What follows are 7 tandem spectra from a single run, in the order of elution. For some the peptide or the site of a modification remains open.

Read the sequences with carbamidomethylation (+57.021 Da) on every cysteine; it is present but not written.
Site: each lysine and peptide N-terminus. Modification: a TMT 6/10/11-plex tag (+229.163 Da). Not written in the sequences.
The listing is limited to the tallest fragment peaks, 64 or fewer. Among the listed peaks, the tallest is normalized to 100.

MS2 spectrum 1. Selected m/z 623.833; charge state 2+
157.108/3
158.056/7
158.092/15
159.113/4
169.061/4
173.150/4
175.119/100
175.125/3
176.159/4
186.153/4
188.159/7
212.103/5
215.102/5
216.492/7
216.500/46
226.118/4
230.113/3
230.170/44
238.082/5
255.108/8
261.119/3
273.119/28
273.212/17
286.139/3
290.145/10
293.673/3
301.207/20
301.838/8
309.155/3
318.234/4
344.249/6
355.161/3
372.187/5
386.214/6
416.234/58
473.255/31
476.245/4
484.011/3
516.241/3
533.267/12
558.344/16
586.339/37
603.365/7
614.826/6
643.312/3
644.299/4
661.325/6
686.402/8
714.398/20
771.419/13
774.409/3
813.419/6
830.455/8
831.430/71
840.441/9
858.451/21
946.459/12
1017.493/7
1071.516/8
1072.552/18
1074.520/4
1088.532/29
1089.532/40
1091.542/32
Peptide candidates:
#1 ADGLQGSVDR	confident
Mods: only the fixed ones
Fragment ions: 157.108 (y1-H2O), 158.092 (y1-NH3), 175.119 (y1), 215.102 (VD internal), 230.170 (tag ion), 273.119 (y2-NH3), 273.212 (a1), 286.139 (DGL internal), 290.145 (y2), 301.207 (b1), 372.187 (y3-NH3), 416.234 (b2), 473.255 (b3), 476.245 (y4), 516.241 (y5-NH3), 533.267 (y5), 558.344 (a4), 586.339 (b4), 614.826 (precursor-H2O^2), 643.312 (y6-H2O), 644.299 (y6-NH3), 661.325 (y6), 686.402 (a5), 714.398 (b5), 771.419 (b6), 774.409 (y7), 813.419 (y8-H2O), 830.455 (a7), 831.430 (y8), 840.441 (b7-H2O), 858.451 (b7), 946.459 (y9), 1072.552 (b9)

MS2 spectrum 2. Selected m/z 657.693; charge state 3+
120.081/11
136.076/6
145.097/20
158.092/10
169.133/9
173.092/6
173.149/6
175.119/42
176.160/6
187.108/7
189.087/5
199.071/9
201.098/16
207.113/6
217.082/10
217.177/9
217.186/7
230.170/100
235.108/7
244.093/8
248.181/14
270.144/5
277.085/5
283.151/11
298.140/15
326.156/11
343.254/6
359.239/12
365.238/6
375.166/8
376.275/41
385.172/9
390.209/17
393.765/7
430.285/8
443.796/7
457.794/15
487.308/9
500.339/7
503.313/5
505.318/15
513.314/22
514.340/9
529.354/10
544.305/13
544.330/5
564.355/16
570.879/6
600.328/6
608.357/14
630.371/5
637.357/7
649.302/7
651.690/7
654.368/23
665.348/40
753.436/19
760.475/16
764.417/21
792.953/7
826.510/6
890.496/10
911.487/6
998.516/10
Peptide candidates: no peptide assigned

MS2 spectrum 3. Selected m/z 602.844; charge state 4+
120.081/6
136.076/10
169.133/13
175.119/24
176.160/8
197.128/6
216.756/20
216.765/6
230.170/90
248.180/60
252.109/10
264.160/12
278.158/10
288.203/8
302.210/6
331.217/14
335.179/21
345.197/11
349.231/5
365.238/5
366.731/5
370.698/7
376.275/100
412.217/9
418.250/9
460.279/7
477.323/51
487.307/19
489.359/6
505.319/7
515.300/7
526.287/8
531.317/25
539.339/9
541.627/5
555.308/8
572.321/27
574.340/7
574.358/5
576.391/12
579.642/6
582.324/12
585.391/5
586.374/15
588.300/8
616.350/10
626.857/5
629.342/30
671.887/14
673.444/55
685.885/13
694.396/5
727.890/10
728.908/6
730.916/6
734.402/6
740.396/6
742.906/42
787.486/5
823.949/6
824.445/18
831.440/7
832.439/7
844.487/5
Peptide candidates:
#1 TPLRPFSDNINHNPVTK	confident
Mods: only the fixed ones
Fragment ions: 120.081 (imm F), 230.170 (tag ion), 331.217 (b1), 349.231 (b4^2), 376.275 (y1), 412.217 (NPVT internal), 477.323 (y2), 572.321 (b8^2), 576.391 (y3), 629.342 (b9^2), 673.444 (y4), 685.885 (b10^2), 742.906 (b11^2), 787.486 (y5)

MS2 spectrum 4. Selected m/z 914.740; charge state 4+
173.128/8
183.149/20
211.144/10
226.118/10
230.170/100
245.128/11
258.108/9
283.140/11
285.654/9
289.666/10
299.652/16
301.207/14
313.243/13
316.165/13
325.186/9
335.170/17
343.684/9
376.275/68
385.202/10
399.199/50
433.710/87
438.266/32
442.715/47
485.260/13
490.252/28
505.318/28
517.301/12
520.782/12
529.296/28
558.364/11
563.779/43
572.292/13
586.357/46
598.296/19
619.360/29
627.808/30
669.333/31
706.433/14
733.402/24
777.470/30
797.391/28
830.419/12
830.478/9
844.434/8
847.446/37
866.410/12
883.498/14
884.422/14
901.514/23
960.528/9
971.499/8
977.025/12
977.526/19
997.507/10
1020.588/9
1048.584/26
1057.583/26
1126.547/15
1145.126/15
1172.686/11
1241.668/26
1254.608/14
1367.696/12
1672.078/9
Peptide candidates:
#1 AHCAQSIEQLPMKPFAFPSPLNNNEK	confident
Mods: only the fixed ones
Fragment ions: 183.149 (LP-CO internal), 211.144 (LP internal), 230.170 (tag ion), 245.128 (PF internal), 258.108 (EQ internal), 299.652 (b3^2), 301.207 (b1), 316.165 (PFA internal), 325.186 (PLN internal), 335.170 (b4^2), 376.275 (y1), 399.199 (b5^2), 433.710 (b6-H2O^2), 438.266 (b2), 442.715 (b6^2), 490.252 (b7-H2O^2), 505.318 (y2), 520.782 (y7-NH3^2), 529.296 (y7^2), 563.779 (b8^2), 586.357 (PMK internal), 598.296 (b3), 619.360 (y3), 627.808 (b9^2), 669.333 (b4), 733.402 (y4), 797.391 (b5), 830.419 (y5-NH3), 830.478 (PMKPF internal), 847.446 (y5), 866.410 (b6-H2O), 884.422 (b6), 901.514 (PMKPFA internal), 960.528 (y6), 977.025 (b13^2), 977.526 (b13^2 iso1), 997.507 (b7), 1057.583 (y7), 1126.547 (b8), 1145.126 (y16^2), 1241.668 (y9), 1254.608 (b9), 1367.696 (b10)

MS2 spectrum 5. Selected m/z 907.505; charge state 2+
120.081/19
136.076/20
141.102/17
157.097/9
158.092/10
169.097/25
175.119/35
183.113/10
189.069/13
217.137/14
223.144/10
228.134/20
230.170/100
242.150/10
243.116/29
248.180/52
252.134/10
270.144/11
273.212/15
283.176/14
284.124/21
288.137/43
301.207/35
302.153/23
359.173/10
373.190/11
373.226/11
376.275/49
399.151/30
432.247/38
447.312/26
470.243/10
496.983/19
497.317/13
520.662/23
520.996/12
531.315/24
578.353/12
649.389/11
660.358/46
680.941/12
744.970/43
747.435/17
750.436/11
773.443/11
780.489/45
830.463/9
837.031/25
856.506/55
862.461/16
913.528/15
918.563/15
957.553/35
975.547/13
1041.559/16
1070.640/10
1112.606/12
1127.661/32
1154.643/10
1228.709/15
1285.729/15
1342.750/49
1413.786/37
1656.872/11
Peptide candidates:
#1 AMVELGSFTAMAK	confident
Mods: only the fixed ones
Fragment ions: 120.081 (imm F), 230.170 (tag ion), 273.212 (a1), 301.207 (b1), 376.275 (y1), 432.247 (b2), 447.312 (y2), 531.315 (b3), 578.353 (y3), 649.389 (y4), 660.358 (b4), 750.436 (y5), 773.443 (b5), 830.463 (b6), 1041.559 (y8), 1154.643 (y9)

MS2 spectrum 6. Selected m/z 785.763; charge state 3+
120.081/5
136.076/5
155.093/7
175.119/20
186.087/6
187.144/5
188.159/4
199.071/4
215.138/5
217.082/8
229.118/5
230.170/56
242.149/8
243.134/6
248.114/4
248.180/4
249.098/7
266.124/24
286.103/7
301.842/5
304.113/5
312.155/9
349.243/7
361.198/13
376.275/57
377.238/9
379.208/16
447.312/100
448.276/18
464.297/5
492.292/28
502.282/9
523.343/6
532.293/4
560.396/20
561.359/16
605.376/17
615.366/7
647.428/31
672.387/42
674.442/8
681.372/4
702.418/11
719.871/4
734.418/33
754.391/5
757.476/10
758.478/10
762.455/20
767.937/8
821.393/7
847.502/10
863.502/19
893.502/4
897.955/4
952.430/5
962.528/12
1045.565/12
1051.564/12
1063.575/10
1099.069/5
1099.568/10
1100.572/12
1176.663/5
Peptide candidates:
#1 FAILGGEKEMPWAYER	fairly confident
Mods: only the fixed ones
Fragment ions: 120.081 (imm F), 136.076 (imm Y), 175.119 (y1), 230.170 (tag ion), 349.243 (a1), 377.238 (b1), 448.276 (b2), 561.359 (b3), 674.442 (b4), 702.418 (b9^2), 719.871 (y9^2), 767.937 (b10^2), 821.393 (y6), 897.955 (y13^2), 952.430 (y7)

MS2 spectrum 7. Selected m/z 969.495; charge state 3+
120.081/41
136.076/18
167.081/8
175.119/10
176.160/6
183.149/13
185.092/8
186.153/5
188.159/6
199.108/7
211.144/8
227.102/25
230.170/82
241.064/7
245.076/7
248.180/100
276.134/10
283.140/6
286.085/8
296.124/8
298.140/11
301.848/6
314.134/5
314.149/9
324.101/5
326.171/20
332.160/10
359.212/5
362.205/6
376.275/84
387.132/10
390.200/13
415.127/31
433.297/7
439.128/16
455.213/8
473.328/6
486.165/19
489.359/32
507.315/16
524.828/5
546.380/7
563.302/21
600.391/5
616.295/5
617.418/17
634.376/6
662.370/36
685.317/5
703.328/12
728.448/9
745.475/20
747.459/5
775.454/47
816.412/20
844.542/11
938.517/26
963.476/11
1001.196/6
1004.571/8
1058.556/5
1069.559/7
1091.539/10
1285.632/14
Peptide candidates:
#1 GFEVIYMTDPIDEYCVQQLK	confident
Mods: only the fixed ones
Fragment ions: 120.081 (imm F), 136.076 (imm Y), 230.170 (tag ion), 296.124 (TDP-H2O internal), 314.134 (TDP internal), 326.171 (DPI internal), 376.275 (y1), 455.213 (PIDE internal), 489.359 (y2), 563.302 (b3), 600.391 (y3-NH3), 617.418 (y3), 634.376 (a4), 662.370 (b4), 728.448 (y4-NH3), 745.475 (y4), 747.459 (a5), 775.454 (b5), 844.542 (y5), 938.517 (b6), 1004.571 (y6), 1069.559 (b7), 1285.632 (b9)

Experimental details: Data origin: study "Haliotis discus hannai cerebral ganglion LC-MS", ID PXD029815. Sampled organism(s): Haliotis discus hannai. The study asks why abalone movement behaviour differs between day and night. Cerebral ganglia of Haliotis discus hannai were collected at midnight (group D) and noon (group L) and compared by TMT quantitative proteomics; the labelled peptide mix was fractionated into 10 fractions, each run once. Recorded for this sample: run type: fraction series; material: cerebral ganglion; time of day: 00:00 (group D) and 12:00 (group L) mixed in TMT set. Protease for the digest: trypsin. Note that the data were acquired on LTQ FT with HCD fragmentation.